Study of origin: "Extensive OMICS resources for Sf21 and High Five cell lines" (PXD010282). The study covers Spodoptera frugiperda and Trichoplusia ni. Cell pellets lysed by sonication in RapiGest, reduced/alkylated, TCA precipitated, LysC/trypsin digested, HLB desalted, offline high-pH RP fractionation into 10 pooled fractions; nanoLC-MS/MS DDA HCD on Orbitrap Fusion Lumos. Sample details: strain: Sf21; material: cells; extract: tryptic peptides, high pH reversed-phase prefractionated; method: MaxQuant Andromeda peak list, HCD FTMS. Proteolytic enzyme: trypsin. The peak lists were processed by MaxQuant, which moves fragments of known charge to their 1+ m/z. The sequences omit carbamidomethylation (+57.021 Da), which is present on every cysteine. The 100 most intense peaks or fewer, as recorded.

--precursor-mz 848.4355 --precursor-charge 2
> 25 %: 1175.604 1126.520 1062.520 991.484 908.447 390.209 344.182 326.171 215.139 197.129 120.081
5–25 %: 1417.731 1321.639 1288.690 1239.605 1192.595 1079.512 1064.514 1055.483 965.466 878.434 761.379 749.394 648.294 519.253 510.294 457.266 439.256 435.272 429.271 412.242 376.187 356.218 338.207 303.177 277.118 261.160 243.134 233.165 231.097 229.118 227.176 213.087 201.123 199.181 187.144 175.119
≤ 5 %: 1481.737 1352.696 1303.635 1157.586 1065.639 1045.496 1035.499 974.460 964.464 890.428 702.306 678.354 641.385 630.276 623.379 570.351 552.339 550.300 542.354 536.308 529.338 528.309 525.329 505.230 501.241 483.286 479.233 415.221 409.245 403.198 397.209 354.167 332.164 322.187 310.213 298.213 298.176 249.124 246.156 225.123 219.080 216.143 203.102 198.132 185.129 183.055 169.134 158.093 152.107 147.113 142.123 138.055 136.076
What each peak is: 175.119 is y1 +R, 246.156 is y2 +A, 303.177 is y3 +G, 390.209 is y4 +S, 519.253 is y5 +E, 648.294 is y6 +E, 761.379 is y7 +L, 908.447 is y8 +F, 1055.483 is y9 +M[Oxidation], 1126.520 is y10 +A, 1239.605 is y11 +L, 1352.696 is y12 +L, 1481.737 is y13 +E, 215.139 is b2 +LT, 344.182 is b3 +E, 457.266 is b4 +L, 570.351 is b5 +L, 641.385 is b6 +A, 158.093 is y1-NH3, 501.241 is y5-H2O, 991.484 is y9-CH4SO, 1062.520 is y10-CH4SO, 1175.604 is y11-CH4SO, 1288.690 is y12-CH4SO, 1417.731 is y13-CH4SO, 197.129 is b2-H2O, 326.171 is b3-H2O, 439.256 is b4-H2O, 552.339 is b5-H2O, 623.379 is b6-H2O, 187.144 is a2, 429.271 is a4, 542.354 is a5, 185.129 is int LA, 199.181 is int LL-CO, 203.102 is int TE-CO, 213.087 is int TE-H2O, 219.080 is int AM[Oxidation], 225.123 is int EL-H2O, 227.176 is int LL, 231.097 is int TE, 233.165 is int FL-CO, 243.134 is int EL, 261.160 is int FL, 298.213 is int LLA, 332.164 is int LAM[Oxidation], 338.207 is int ELL-H2O, 356.218 is int ELL, 479.233 is int LAM[Oxidation]F, 120.081 is Imm-F, 198.132 is b2-H2O isotope, 216.143 is b2 isotope
Rank 1: LTELLAM[Oxidation]FLEESGAR
Chance of being right: 0.99
Modified residues: oxidation on M7
Elemental formula: C74H122N18O25S
Calculated monoisotopic mass: 1694.8549 Da
Bonds covered: 13 of 14
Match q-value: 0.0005